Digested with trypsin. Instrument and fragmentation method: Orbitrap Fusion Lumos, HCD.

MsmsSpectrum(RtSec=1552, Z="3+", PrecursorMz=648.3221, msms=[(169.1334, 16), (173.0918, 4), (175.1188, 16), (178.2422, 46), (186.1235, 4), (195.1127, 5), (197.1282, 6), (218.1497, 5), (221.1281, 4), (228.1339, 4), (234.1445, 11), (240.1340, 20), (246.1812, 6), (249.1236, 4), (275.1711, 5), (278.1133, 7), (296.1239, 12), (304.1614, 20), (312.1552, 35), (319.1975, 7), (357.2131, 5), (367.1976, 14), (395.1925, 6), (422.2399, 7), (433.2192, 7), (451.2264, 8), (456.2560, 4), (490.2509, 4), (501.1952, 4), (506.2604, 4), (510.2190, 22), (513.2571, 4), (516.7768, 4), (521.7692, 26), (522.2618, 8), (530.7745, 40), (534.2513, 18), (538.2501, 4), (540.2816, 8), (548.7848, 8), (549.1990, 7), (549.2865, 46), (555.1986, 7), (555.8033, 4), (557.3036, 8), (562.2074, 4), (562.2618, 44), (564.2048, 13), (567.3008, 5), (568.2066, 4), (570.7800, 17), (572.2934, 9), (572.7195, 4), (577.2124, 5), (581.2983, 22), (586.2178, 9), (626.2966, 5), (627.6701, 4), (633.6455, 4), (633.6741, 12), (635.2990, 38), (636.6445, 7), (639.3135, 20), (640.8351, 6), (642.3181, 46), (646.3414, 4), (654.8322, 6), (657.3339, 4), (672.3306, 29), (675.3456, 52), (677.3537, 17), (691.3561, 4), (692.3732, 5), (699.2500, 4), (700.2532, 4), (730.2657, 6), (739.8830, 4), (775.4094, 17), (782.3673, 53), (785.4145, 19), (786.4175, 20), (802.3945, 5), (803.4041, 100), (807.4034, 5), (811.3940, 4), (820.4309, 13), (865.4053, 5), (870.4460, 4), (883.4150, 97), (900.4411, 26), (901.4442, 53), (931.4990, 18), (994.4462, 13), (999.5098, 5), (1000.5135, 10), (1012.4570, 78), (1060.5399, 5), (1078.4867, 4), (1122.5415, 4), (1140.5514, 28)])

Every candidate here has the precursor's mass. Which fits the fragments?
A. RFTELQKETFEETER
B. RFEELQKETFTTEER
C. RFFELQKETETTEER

Best fit: B
For the b and y ions, the match counts are 7 for A, 19 for B and 8 for C.

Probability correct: 99%
Fragment matches: y1 at 175.1188, internal TF-CO at 221.1281, internal TF at 249.1236, y2 at 304.1614, b3 at 433.2192, internal KETF at 506.2604, b8-H2O++ at 521.7692, b8-NH3++ at 522.2618, b8++ at 530.7745, y4 at 534.2513, b4 at 562.2618, y9++ at 570.7800, b9-H2O++ at 572.2934, b9++ at 581.2983, y10-NH3++ at 626.2966, y5 at 635.2990, precursor-H2O+++ at 642.3181, b10++ at 654.8322, b5-H2O at 657.3339, b5 at 675.3456, y11++ at 691.3561, a6 at 775.4094, y6 at 782.3673, b6 at 803.4041, b13-H2O++ at 811.3940, y7-H2O at 865.4053, y7 at 883.4150, b7 at 931.4990, y8-H2O at 994.4462, y8 at 1012.4570, b8 at 1060.5399, y9-H2O at 1122.5415, y9 at 1140.5514